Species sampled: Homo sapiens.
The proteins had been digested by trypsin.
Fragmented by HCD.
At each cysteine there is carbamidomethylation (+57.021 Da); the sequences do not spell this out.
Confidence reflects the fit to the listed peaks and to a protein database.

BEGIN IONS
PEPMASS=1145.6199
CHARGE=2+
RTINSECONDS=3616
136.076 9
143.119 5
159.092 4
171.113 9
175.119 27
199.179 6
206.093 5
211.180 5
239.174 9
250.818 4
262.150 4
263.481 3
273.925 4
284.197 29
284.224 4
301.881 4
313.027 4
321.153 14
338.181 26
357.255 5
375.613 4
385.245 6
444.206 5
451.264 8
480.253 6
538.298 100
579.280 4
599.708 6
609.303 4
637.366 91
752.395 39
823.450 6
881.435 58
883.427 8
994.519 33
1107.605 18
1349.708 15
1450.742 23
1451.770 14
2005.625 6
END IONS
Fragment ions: 175.119 y1 +R, 338.181 y2 +Y, 451.264 y3 +I, 538.298 y4 +S, 637.366 y5 +V, 752.395 y6 +N(+0.98), 881.435 y7 +E, 994.519 y8 +I, 1107.605 y9 +L, 1349.708 y11 +NQ, 1450.742 y12 +T, 171.113 b2 +GI, 284.197 b3 +I, 321.153 y2-NH3, 823.450 b8-NH3, 143.119 a2, 444.206 int. LTDN, 136.076 imm(Y)
Rank 1: GIILTDNLTNQLIEN(+0.98)VSIYR [0.99]
PTMs: deamidation on N15
Calculated mass: 2289.2216 Da
Precursor error: +1.6 ppm
Share of listed intensity explained: 82%
Cleavages seen: 13 of 19
Source protein: Low density lipoprotein receptor adapter protein 1 (LDLRAP1, Q5SW96)
Position in protein: 96-115
Precursor neutral mass: 2289.225 Da
Order not fixed by the main ion series: G1-I2, L4-L8, N10-Q11